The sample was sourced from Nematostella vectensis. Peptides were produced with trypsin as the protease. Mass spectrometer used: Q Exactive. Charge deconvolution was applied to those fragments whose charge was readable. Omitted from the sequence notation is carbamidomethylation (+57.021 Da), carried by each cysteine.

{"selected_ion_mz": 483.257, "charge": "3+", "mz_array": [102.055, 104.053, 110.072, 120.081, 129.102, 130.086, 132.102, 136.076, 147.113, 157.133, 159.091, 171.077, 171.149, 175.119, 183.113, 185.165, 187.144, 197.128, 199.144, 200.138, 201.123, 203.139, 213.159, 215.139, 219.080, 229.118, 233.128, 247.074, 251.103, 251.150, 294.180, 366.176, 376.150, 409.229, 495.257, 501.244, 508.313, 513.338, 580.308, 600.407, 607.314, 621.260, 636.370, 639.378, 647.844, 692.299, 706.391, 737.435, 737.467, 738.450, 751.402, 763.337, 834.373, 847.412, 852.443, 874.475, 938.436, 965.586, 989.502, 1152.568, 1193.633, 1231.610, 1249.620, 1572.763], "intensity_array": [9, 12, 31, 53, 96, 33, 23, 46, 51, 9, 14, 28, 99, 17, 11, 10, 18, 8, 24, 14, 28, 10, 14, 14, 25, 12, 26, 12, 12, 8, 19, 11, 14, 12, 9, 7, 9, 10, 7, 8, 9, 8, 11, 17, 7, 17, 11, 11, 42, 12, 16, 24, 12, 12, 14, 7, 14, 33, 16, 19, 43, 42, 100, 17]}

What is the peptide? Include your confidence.
VVPYDHTQLTFK
Posterior probability: 99%
Runners-up: none in contention

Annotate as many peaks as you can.
110.072 immonium H; 120.081 immonium F; 129.102 y1-H2O; 130.086 y1-NH3; 136.076 immonium Y; 147.113 y1; 171.149 a2; 187.144 int(LT-CO); 197.128 int(VP); 199.144 b2; 215.139 int(LT); 294.180 y2; 376.150 int(PYD); 495.257 y8++; 508.313 y4; 636.370 y5; 874.475 y7; 989.502 y8; 1152.568 y9; 1231.610 y10-H2O; 1249.620 y10